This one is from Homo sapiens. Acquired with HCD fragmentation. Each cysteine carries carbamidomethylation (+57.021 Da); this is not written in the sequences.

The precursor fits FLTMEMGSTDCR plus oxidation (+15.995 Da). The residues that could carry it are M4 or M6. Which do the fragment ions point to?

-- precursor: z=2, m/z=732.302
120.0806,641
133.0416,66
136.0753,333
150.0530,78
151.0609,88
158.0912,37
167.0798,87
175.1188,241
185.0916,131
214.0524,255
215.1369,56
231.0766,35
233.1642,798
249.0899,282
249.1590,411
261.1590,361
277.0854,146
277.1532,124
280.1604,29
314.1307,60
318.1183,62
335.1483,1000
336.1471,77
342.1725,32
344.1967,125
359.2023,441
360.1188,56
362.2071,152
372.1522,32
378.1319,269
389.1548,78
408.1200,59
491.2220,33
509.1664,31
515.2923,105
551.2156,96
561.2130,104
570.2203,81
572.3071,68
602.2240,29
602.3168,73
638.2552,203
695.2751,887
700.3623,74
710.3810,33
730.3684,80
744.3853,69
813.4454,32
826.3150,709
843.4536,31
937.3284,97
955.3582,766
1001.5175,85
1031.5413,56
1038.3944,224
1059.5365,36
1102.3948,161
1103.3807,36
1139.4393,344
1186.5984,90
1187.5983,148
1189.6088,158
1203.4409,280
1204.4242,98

What is seen for y7 at 826.3150 and y8 at 955.3582 fits M4 and does not fit M6. The site is M4, that is, FLTM[Oxidation]EMGSTDCR.

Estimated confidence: near certain
Annotated peaks:
  120.0806 F immonium
  133.0416 C(cam) immonium
  158.0912 y1-NH3
  175.1188 y1
  215.1369 internal LT
  233.1642 a2
  249.0899 internal TM[Oxidation]
  261.1590 b2
  277.0854 internal M[Oxidation]E
  318.1183 y2-NH3
  335.1483 y2
  344.1967 b3-H2O
  360.1188 internal TM[Oxidation]E-H2O
  362.2071 b3
  378.1319 internal TM[Oxidation]E
  602.2240 y10 2+
  638.2552 y5
  695.2751 y6
  826.3150 y7
  955.3582 y8
  1038.3944 y9-CH4SO
  1102.3948 y9
  1139.4393 y10-CH4SO
  1203.4409 y10